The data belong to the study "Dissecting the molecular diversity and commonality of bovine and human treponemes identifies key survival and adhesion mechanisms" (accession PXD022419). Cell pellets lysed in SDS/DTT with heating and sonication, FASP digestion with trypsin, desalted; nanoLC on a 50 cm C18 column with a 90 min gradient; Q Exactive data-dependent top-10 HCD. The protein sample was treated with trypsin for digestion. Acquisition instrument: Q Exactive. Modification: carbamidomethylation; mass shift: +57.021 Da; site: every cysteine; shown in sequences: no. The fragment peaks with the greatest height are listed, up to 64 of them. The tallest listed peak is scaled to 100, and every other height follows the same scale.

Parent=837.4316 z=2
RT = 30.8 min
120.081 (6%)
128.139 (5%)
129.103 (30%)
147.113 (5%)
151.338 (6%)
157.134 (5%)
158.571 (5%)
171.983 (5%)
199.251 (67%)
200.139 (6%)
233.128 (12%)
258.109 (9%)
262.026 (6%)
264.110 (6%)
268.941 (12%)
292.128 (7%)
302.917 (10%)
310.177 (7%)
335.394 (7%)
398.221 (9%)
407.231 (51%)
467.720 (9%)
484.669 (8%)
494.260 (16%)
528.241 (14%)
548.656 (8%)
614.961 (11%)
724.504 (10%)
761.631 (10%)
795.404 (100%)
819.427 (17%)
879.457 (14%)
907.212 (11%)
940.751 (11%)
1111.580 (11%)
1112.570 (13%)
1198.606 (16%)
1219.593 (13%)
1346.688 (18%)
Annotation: y7 at 795.404, y3 at 407.231, y1-18 at 129.103, y11 at 1198.606, y4 at 494.260, b8 at 879.457, y10 at 1111.580, y2 at 310.177, internal GFS at 292.128, immonium F at 120.081, b2 at 200.139, y1 at 147.113
Matches:
#1 KAEFSTSKPGFSPYK (high, 99%)
Modified residues: none | Error: +1.5 ppm | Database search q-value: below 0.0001 | Observed mass: 1672.849 Da | Order not fixed by the main ion series: K1-A2, E3-F4, T6-K8, P9-F11